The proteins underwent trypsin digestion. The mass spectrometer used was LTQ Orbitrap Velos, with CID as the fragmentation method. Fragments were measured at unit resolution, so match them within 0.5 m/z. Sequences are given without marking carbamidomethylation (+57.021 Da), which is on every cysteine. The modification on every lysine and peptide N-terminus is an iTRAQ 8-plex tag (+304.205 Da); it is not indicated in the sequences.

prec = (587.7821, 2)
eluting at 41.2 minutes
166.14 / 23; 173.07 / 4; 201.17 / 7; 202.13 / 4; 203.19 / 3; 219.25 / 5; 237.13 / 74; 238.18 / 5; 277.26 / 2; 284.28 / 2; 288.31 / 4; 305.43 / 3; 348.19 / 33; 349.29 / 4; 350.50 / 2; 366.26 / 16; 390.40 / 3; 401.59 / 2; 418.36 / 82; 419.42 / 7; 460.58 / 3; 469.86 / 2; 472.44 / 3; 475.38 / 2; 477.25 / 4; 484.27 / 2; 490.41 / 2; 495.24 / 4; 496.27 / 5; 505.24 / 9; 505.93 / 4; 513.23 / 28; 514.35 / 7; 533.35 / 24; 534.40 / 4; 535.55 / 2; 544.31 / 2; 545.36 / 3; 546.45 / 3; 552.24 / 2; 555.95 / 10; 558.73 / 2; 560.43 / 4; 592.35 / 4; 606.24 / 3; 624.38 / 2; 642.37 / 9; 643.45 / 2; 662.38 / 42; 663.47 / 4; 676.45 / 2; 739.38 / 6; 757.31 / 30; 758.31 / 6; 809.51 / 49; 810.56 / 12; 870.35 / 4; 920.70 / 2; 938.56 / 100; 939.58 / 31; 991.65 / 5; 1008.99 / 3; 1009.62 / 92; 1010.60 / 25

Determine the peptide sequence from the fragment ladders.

The neutral mass calculated from the precursor m/z 587.7821 and charge 2+ is 1173.550 Da.

y ladder, read from the C-terminal end, beginning with water plus a proton (19.018):
y1 166.14: +147.12 = perhaps F, or M(+15.99)
y2 237.13: +70.99 = A
y3 366.26: +129.13 = E
y4 513.23: +146.97 = F
y5 642.37: +129.14 = E
y6 757.31: +114.94 = D
Beyond the last y ion, up to the whole peptide (MH+): 417.25 = L/I with the terminal +304.21

The b series goes from the N-terminus, and its starting value is a proton (1.007):
b1 418.36: +417.35 = L/I with the terminal +304.21
b2 533.35: +114.99 = D
b3 662.38: +129.03 = E
b4 809.51: +147.13 = F
b5 938.56: +129.05 = E
b6 1009.62: +71.06 = A
From the end of the b ladder to the whole peptide (MH+, less water): 146.93 = perhaps F, or M(+15.99)

The steps fix LDEFEA{147.12}, where a mass stands for residues that they leave open. Each L may be isoleucine.

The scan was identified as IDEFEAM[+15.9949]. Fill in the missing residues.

M[+15.9949] accounts for the 147.12 gap (calc. 147.035).
The peptide's calculated mass is 1173.553 Da.

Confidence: 99%
Ion assignments: 166.14 = y1, 237.13 = y2, 348.19 = y3-H2O, 366.26 = y3, 390.40 = a1, 418.36 = b1, 419.42 = b1 M+1, 495.24 = y4-H2O, 513.23 = y4, 514.35 = y4 M+1, 533.35 = b2, 534.40 = b2 M+1, 624.38 = y5-H2O, 642.37 = y5, 643.45 = y5 M+1, 662.38 = b3, 663.47 = b3 M+1, 739.38 = y6-H2O, 757.31 = y6, 758.31 = y6 M+1, 809.51 = b4, 810.56 = b4 M+1, 938.56 = b5, 939.58 = b5 M+1, 991.65 = b6-H2O, 1009.62 = b6, 1010.60 = b6 M+1